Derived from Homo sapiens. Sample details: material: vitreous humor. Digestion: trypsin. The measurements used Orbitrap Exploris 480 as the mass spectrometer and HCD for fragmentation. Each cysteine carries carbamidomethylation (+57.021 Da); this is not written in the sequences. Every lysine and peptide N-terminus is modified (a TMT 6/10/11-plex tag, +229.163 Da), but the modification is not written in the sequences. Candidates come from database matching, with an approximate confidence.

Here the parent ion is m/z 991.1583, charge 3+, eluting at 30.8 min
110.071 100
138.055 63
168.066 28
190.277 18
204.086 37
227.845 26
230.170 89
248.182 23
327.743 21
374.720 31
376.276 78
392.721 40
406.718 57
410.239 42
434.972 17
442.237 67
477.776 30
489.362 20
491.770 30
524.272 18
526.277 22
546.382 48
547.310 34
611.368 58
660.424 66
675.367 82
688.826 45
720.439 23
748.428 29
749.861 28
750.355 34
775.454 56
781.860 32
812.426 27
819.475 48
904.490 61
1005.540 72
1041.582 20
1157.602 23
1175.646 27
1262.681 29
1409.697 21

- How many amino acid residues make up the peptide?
  Length: 23 residues.

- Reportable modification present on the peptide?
  Yep: oxidation on M1.

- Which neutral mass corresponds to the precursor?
  The neutral mass is 2970.453 Da, from (m/z − 1.00728) × 3.

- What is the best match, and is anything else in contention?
  M[Oxidation]GIQHAYSENADFSGLTEDNGLK
Chance of being right: 0.99

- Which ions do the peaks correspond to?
  110.071 Imm-H, 230.170 intact tag, 376.276 y_1, 406.718 b_5++, 442.237 b_6++, 489.362 y_2, 546.382 y_3, 547.310 b_3, 611.368 b_4-CH4SO, 660.424 y_4, 675.367 b_4, 688.826 b_10++, 748.428 b_5-CH4SO, 775.454 y_5, 781.860 b_12++, 812.426 b_5, 904.490 y_6, 1005.540 y_7, 1175.646 y_9, 1262.681 y_10

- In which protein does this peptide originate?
  Thyroxine-binding globulin (SERPINA7, P05543), residues 323 to 345.

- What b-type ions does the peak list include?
  b3, b4, b5, b6, b10 and b12.

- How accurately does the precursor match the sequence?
  The m/z should be 991.1551 in theory, so the error is +3.2 ppm.

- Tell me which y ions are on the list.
  y1, y2, y3, y4, y5, y6, y7, y9 and y10.